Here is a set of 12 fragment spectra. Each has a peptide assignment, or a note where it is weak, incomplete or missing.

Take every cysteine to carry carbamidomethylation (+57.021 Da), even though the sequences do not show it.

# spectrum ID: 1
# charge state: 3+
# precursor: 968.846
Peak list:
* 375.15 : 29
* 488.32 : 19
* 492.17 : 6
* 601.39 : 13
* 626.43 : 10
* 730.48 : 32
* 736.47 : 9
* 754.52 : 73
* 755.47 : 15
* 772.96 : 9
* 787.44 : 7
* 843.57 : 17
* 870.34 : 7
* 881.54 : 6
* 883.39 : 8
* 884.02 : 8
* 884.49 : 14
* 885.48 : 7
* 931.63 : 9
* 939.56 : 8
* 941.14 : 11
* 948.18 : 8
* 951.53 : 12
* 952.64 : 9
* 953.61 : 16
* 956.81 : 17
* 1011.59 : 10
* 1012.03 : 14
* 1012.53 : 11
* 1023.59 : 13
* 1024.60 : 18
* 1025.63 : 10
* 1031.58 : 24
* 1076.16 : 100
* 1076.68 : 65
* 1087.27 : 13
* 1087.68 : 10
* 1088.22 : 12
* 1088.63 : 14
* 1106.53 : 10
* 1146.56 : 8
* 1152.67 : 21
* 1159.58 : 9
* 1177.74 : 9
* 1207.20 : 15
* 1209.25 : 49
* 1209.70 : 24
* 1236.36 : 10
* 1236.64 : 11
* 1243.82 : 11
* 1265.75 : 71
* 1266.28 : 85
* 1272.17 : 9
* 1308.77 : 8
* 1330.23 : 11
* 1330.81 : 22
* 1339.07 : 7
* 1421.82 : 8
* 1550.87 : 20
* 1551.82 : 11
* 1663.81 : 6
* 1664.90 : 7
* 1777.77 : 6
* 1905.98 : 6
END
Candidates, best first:
* AALQGEALPPLGDEEAVDTALLELLEAR (90%)
Matched intensity: 46%
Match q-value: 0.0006
Order taken from the database: A1-L8, P9-V17, D18-A20, A27-R28
Interpreted peaks: 375.15 = y3+ | 488.32 = y4+ | 601.39 = y5+ | 730.48 = y6+ | 736.47 = b8-H2O+ | 754.52 = b8+ | 755.47 = b8+ M+1 | 772.96 = b16-H2O++ | 843.57 = y7+ | 931.63 = b10-NH3+ | 956.81 = y8+ | 1031.58 = b21++ | 1076.16 = y20++ | 1152.67 = b23++ | 1209.25 = b24++ | 1243.82 = y11+ | 1265.75 = b25++ | 1330.23 = b26++

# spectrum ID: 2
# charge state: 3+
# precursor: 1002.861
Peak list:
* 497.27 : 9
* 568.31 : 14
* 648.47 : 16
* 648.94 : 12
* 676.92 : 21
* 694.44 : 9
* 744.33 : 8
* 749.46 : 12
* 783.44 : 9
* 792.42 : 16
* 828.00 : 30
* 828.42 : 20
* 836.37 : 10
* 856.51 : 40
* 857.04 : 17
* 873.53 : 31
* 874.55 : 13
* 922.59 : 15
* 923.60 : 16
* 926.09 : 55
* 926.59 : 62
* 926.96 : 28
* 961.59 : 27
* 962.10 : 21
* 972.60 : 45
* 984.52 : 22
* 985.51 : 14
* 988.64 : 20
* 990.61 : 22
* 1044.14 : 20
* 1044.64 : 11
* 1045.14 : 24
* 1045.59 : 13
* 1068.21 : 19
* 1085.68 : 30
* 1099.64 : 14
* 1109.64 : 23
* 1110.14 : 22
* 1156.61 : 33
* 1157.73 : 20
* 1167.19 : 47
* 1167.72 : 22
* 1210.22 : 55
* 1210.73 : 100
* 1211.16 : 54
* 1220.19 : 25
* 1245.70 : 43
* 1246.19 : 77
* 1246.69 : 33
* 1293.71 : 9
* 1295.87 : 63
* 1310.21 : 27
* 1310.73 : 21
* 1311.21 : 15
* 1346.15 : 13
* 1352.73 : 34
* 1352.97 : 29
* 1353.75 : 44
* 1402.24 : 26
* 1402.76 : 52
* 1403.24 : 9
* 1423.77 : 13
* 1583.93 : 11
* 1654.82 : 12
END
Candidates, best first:
* AQASTHGVGLYAPVACAGPLLVNELEALGK (99%)
Matched intensity: 40%
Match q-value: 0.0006
Order taken from the database: A1-G9, Y11-A12, P13-V14, C16-A17, P19-L20, N23-L25, G29-K30
Interpreted peaks: 568.31 = a6+ | 648.47 = y12++ | 676.92 = b14++ or y13++ | 783.44 = b16-H2O++ or y15-H2O++ | 828.00 = b17++ or y16++ | 856.51 = b18++ | 873.53 = y8+ | 874.55 = y8+ M+1 | 922.59 = b10+ | 926.09 = y18++ | 961.59 = y19++ or b20++ | 972.60 = y9+ | 1085.68 = y10+ | 1099.64 = y21++ | 1156.61 = b12+ | 1157.73 = b12+ M+1 | 1245.70 = b25++ | 1295.87 = y12+ | 1310.21 = b26++ | 1346.15 = b27++ | 1352.73 = b14+ | 1352.97 = y13+ | 1402.24 = b28++ | 1423.77 = b15+ | 1583.93 = y15+ | 1654.82 = b17+

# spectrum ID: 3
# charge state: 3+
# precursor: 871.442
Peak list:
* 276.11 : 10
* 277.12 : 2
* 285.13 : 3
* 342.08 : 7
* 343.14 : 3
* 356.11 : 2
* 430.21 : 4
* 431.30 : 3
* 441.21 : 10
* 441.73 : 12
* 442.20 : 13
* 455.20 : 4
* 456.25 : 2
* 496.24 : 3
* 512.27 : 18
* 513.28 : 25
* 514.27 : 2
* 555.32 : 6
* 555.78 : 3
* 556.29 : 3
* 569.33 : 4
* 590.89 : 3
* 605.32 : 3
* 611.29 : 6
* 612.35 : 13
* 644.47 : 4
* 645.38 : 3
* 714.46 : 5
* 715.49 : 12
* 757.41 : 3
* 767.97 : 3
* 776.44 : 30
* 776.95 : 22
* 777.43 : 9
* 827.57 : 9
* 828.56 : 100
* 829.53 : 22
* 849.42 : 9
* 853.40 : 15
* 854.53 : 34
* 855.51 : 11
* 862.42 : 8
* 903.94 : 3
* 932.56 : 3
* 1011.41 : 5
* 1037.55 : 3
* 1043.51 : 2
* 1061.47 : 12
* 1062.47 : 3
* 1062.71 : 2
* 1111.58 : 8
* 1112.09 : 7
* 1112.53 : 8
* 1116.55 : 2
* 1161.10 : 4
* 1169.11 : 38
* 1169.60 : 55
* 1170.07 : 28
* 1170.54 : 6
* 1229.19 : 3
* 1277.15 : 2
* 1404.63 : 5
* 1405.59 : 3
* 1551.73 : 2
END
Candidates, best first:
* RVLIREDLNVPMDEAGQIGDDTR (90%)
Matched intensity: 25%
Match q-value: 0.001
Order taken from the database: R1-D7, L8-V10, P11-D13, A15-D20, T22-R23
Interpreted peaks: 276.11 = y2+ | 442.20 = b7++ | 644.47 = b11-H2O++ | 776.44 = b13++ | 854.53 = a7+ | 932.56 = y9+ | 1043.51 = y10-H2O+ | 1061.47 = y10+ | 1062.47 = y10+ M+1 | 1111.58 = b20++ | 1169.11 = b21++ | 1404.63 = y13+ | 1405.59 = y13+ M+1 | 1551.73 = b13+

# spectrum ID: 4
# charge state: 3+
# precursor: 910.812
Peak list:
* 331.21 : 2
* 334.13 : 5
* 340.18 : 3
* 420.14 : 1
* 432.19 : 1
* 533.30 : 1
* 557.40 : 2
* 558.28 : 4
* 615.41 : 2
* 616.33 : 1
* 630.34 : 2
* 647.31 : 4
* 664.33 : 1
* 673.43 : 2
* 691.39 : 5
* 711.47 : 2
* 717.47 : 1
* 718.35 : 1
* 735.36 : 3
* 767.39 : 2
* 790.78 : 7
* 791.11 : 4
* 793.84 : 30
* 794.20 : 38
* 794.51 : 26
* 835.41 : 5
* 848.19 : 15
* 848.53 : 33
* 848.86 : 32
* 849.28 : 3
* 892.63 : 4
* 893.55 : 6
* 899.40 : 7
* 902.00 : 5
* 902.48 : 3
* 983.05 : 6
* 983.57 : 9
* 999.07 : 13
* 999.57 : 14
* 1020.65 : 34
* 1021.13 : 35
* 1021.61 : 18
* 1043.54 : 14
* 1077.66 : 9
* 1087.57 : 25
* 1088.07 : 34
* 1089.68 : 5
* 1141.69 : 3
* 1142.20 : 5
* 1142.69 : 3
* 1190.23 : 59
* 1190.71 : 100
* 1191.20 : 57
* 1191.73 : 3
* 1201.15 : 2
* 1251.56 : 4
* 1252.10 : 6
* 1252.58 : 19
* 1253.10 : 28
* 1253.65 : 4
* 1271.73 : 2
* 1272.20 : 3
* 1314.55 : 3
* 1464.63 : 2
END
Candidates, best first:
* STYPEIPVIITTAYGEIEHAVDAIK (90%)
Matched intensity: 25%
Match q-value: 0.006
Order taken from the database: S1-T2, E5-I6, P7-D22, A23-K25
Interpreted peaks: 331.21 = y3+ | 334.13 = b3-H2O+ | 691.39 = b6+ | 735.36 = y7-H2O+ | 794.20 = y22+++ | 848.53 = y23+++ | 983.57 = b9-NH3+ | 1020.65 = y19++ | 1141.69 = y21++ | 1190.23 = y22++ | 1271.73 = y23++

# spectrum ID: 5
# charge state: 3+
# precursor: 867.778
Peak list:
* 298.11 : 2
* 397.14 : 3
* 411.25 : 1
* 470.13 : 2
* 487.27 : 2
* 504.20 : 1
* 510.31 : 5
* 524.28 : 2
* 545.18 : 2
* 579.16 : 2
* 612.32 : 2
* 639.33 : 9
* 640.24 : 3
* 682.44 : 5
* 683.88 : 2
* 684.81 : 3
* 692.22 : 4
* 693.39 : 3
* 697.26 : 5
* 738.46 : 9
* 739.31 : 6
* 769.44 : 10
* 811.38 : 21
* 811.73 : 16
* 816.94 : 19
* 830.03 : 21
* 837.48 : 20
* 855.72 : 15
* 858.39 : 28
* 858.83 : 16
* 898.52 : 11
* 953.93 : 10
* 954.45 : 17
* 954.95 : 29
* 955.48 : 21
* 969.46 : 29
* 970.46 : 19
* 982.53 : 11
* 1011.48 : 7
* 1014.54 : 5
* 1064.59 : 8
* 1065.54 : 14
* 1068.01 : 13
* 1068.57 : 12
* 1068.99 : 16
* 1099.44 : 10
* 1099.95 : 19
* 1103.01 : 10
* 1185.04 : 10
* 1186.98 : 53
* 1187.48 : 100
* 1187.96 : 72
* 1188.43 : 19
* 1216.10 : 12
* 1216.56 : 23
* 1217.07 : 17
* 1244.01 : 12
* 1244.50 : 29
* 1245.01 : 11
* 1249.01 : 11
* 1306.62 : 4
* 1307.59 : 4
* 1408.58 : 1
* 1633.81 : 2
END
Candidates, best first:
* AVPVREDMAPDLNEQVVVELYSK (90%)
Matched intensity: 24%
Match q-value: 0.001
Order taken from the database: A1-V2, P3-M8, P10-L12, Q15-V16, S22-K23
Interpreted peaks: 397.14 = y3+ | 510.31 = y4+ | 639.33 = y5+ | 640.24 = y5+ M+1 | 738.46 = y6+ | 769.44 = b14++ | 811.38 = y21+++ | 816.94 = y14++ | 837.48 = y7+ | 898.52 = b8+ | 969.46 = b9+ | 970.46 = b9+ M+1 | 1064.59 = y9+ | 1103.01 = b20++ | 1185.04 = b21++ | 1216.56 = y21++ | 1307.59 = y11+ | 1408.58 = b13+

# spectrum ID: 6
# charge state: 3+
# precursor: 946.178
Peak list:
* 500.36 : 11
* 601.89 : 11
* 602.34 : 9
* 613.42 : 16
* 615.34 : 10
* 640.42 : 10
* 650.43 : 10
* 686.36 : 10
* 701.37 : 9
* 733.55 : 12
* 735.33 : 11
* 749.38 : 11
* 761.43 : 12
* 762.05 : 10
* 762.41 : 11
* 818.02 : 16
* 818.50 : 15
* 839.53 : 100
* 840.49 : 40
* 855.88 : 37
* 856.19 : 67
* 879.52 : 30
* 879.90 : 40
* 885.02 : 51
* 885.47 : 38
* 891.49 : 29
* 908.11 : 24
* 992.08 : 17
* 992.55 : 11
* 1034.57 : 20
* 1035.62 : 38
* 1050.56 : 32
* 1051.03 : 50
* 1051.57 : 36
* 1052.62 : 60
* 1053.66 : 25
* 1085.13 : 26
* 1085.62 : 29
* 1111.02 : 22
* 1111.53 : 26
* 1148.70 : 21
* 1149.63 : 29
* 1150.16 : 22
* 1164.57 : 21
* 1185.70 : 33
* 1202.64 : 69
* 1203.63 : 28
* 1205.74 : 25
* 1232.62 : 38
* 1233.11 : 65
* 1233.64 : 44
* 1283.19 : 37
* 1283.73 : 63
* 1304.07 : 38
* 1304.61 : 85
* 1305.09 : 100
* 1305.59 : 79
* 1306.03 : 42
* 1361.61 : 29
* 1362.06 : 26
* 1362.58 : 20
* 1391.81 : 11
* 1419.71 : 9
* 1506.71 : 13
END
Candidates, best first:
* SLAPVAEVSTLPARELPVDEGALQAFR (90%)
Matched intensity: 26%
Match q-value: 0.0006
Order taken from the database: S1-L2, P4-E7, T10-L11, P12-E15, P17-D19, E20-R27
Interpreted peaks: 601.89 = y11++ | 650.43 = b7-H2O+ | 749.38 = b8-H2O+ | 761.43 = b15++ | 818.02 = b16++ | 856.19 = y24+++ | 879.90 = y25+++ | 885.02 = y16++ | 891.49 = y8+ | 992.08 = y18++ | 1035.62 = y19++ | 1050.56 = b11-H2O+ | 1085.13 = y20++ | 1149.63 = y21++ or b23-H2O++ | 1202.64 = y11+ | 1203.63 = y11+ M+1 | 1283.19 = y24++

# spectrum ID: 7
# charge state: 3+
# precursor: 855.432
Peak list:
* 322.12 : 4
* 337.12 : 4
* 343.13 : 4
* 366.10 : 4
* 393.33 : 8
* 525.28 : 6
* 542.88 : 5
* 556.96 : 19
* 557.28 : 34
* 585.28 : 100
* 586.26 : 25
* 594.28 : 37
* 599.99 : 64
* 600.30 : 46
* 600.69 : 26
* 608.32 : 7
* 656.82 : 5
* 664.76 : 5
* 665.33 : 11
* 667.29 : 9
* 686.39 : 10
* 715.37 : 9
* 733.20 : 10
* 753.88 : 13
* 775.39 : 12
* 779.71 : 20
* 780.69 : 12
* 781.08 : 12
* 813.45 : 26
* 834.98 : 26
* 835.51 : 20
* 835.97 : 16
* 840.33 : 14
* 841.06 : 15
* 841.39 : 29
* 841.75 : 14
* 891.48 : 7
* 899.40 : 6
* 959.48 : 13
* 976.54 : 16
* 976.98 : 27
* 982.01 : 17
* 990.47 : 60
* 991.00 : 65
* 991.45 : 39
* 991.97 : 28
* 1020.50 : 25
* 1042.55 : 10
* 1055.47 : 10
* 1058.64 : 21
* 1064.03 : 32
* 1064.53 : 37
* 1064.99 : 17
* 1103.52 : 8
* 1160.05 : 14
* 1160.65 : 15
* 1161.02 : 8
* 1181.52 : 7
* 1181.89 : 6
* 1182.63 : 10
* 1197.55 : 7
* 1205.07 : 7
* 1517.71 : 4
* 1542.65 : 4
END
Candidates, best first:
* [Gln->pyro-Glu]-QLPVSGSDEARINRVTGSEPGANAR (90%)
Matched intensity: 41%
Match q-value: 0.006
Order taken from the database: Q1-L2, G6-D8, A10-I12, N13-R14, T16-E19, P20-A22, A24-R25
Interpreted peaks: 322.12 = b3+ | 343.13 = y3-NH3+ | 393.33 = a4+ | 557.28 = y16+++ | 585.28 = y6+ | 586.26 = y6+ M+1 | 599.99 = y17+++ | 665.33 = y13++ | 686.39 = y20+++ | 715.37 = y21+++ | 753.88 = b14++ | 781.08 = y23+++ | 834.98 = y16++ | 840.33 = y9-H2O+ | 841.39 = y9-NH3+ | 899.40 = y17++ | 959.48 = y10+ | 990.47 = b19++ | 1058.64 = y11+ or b21-H2O++ | 1103.52 = b22++ | 1160.05 = b23++ | 1197.55 = y12-NH3+

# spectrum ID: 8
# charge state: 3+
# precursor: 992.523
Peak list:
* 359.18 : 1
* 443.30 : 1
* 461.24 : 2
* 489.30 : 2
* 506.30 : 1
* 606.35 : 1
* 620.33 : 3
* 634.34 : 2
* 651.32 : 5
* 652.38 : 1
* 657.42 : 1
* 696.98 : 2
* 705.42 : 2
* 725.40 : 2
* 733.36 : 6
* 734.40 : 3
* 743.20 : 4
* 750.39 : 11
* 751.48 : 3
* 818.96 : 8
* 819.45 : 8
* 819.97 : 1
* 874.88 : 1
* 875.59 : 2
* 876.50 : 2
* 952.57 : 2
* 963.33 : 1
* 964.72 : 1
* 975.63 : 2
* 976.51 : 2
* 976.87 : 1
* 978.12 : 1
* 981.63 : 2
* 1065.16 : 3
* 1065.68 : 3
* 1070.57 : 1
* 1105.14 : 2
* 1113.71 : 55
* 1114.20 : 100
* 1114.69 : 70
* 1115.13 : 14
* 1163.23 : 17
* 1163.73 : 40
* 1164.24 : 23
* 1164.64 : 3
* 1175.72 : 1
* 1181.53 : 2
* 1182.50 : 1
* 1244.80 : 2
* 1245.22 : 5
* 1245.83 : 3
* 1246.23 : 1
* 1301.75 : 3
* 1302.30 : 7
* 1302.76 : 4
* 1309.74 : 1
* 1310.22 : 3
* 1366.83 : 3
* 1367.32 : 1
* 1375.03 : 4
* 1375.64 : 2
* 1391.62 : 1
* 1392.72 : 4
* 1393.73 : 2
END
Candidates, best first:
* MLENYVPPFDATVVERLEQAGTVVLGK (60%)
Interpreted peaks: 634.34 = b5-NH3+ | 651.32 = b5+ | 652.38 = b5+ M+1 | 733.36 = b6-NH3+ | 734.40 = b6-NH3+ M+1 | 750.39 = b6+ | 751.48 = b6+ M+1 | 819.45 = a7+ | 1065.16 = y20++ | 1113.71 = y21++ | 1114.69 = y11+ | 1163.23 = y22++ | 1244.80 = y23++ | 1301.75 = y24++

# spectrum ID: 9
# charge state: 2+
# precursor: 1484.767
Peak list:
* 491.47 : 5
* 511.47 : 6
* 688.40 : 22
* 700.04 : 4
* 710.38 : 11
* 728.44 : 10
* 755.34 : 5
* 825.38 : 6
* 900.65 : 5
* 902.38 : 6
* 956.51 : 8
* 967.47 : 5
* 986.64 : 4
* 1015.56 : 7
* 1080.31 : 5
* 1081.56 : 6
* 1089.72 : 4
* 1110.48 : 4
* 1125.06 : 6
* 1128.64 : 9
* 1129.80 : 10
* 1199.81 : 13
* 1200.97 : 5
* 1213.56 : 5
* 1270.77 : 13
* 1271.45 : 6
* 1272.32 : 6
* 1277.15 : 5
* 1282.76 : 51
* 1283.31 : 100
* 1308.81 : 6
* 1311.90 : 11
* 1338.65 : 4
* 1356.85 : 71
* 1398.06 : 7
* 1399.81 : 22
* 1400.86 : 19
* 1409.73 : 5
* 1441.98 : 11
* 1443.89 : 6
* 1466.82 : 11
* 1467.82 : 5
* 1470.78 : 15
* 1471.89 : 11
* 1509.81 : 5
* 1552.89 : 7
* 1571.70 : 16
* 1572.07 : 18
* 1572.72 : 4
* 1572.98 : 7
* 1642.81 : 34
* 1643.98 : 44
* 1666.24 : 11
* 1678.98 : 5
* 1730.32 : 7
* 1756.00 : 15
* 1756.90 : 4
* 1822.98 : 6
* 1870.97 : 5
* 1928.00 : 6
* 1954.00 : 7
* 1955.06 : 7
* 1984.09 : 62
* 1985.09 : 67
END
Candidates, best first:
* EQFPGVDVIGGNIATAEAALDLVAAGADGVK (90%)
Matched intensity: 50%
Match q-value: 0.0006
Order taken from the database: E1-F3, P4-I9, G10-N12, L22-V23, A24-K31
Interpreted peaks: 688.40 = y8+ | 755.34 = b7-H2O+ | 900.65 = y10+ | 967.47 = b9-H2O+ | 1015.56 = y11+ | 1081.56 = b11-H2O+ | 1089.72 = y24-H2O++ | 1128.64 = y12+ | 1199.81 = y13+ | 1200.97 = y13+ M+1 | 1213.56 = b12+ | 1270.77 = y14+ | 1282.76 = y28++ | 1308.81 = b13-H2O+ | 1399.81 = y15+ | 1400.86 = y15+ M+1 | 1470.78 = y16+ | 1471.89 = y16+ M+1 | 1552.89 = b16-NH3+ | 1572.07 = y17+ | 1642.81 = y18+ | 1756.00 = y19+ | 1756.90 = y19+ M+1 | 1822.98 = b19-H2O+ | 1954.00 = b20+ | 1955.06 = b20+ M+1 | 1984.09 = y22+ | 1985.09 = y22+ M+1

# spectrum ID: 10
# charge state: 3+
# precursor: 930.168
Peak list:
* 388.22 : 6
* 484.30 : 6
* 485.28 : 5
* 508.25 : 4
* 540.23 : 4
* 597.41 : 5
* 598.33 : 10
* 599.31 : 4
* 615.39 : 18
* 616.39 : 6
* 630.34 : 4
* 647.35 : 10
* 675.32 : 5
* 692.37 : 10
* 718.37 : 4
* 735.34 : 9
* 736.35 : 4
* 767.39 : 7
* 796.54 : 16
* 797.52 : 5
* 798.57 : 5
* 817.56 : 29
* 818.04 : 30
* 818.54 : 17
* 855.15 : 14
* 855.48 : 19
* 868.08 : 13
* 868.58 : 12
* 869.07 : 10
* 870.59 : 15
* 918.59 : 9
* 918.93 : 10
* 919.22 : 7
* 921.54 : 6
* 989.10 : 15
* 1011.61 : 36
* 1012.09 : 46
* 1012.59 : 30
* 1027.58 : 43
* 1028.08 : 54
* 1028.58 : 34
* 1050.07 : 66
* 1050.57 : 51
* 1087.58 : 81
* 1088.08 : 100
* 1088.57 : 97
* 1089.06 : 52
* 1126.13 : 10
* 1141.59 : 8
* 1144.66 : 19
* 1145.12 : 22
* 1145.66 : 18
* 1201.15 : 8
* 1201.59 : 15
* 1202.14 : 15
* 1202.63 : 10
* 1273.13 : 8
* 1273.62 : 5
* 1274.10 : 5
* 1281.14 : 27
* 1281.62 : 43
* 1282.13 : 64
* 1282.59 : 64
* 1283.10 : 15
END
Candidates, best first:
* QMQILQALGATPPVYAHVPMILGPDK (90%)
Matched intensity: 16%
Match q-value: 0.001
Order taken from the database: Q1-Q3, Q6-A10, V14-V18, P19-K26
Interpreted peaks: 388.22 = b3+ | 484.30 = b4-NH3+ | 675.32 = b13++ | 796.54 = b7-NH3+ | 817.56 = y15++ | 868.08 = y16++ | 870.59 = y8+ | 1088.08 = y21++ | 1145.12 = y22++ | 1201.59 = y23++

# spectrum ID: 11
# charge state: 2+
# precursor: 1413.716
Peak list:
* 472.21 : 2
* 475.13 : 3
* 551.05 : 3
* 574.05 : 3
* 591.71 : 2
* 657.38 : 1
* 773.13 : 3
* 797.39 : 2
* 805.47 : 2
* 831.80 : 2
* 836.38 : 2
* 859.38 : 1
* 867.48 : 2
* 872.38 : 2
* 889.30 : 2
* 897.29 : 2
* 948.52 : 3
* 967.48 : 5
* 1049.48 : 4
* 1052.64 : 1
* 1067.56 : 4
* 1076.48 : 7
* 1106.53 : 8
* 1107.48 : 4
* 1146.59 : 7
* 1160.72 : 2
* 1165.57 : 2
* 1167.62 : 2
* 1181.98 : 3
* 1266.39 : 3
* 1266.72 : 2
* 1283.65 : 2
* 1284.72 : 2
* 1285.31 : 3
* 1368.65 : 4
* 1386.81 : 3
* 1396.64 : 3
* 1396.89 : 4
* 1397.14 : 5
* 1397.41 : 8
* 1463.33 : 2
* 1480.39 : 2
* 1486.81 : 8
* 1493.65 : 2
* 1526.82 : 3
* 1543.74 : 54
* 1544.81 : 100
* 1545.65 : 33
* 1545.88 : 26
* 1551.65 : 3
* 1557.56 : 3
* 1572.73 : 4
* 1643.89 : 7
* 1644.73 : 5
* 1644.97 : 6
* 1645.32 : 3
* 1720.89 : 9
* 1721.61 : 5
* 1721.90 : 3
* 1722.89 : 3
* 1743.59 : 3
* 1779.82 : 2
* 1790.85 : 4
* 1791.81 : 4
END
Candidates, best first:
* LTSTAVTTDFFVPQLVGMIDVMPGMR (60%)
Interpreted peaks: 805.47 = y7+ | 872.38 = b9-H2O+ | 1049.48 = y9+ | 1106.53 = y10+ | 1107.48 = y10+ M+1 | 1283.65 = b12+ | 1526.82 = y14-NH3+ | 1543.74 = y14+ | 1720.89 = b16+

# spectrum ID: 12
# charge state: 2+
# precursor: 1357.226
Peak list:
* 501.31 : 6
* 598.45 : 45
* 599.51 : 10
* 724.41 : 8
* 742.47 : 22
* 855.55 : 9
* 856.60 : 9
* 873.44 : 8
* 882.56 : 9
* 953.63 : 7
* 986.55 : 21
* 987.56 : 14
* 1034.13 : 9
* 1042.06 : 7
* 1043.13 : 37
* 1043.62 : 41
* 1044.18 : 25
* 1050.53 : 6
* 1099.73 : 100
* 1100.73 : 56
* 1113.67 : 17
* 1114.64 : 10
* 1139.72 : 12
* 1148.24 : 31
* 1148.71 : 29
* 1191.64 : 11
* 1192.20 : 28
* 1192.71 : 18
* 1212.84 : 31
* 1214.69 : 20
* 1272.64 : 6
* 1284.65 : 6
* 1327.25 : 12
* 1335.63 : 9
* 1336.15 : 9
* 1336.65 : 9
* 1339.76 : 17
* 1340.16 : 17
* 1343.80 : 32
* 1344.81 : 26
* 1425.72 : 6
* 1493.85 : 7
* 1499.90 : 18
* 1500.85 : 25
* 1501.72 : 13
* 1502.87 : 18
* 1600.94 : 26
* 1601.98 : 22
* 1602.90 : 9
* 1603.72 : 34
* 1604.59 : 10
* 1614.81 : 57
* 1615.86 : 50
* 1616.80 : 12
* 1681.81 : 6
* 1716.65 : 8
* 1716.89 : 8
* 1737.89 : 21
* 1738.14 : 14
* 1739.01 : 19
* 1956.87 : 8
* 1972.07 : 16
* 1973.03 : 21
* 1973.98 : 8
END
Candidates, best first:
* MTVSPIPSYHTGVMLPFLGSPGLIAK (99%)
Matched intensity: 60%
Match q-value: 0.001
Order taken from the database: M1-V3, P5-I6, P7-Y9, G12-V13, P16-F17, G19-S20, G22-K26
Interpreted peaks: 501.31 = y5+ | 598.45 = y6+ | 599.51 = y6+ M+1 | 724.41 = y8-H2O+ | 742.47 = y8+ | 855.55 = y9+ | 986.55 = b18++ | 1034.13 = y20-H2O++ | 1043.13 = y20++ | 1099.73 = y11+ | 1100.73 = y11+ M+1 | 1113.67 = b10+ | 1114.64 = b10+ M+1 | 1148.24 = y22++ | 1191.64 = y23++ | 1212.84 = y12+ | 1214.69 = b11+ | 1343.80 = y13+ | 1344.81 = y13+ M+1 | 1425.72 = y14-NH3+ | 1499.90 = y15+ | 1600.94 = y16+ | 1601.98 = y16+ M+1 | 1614.81 = b15+ | 1615.86 = b15+ M+1 | 1737.89 = y17+ | 1972.07 = b18+ | 1973.03 = b18+ M+1

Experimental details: Derived from Acidithiobacillus caldus. Digested with trypsin. Spectra were acquired on LTQ Orbitrap Elite. Fragment masses are of low resolution, good to about 0.5 m/z.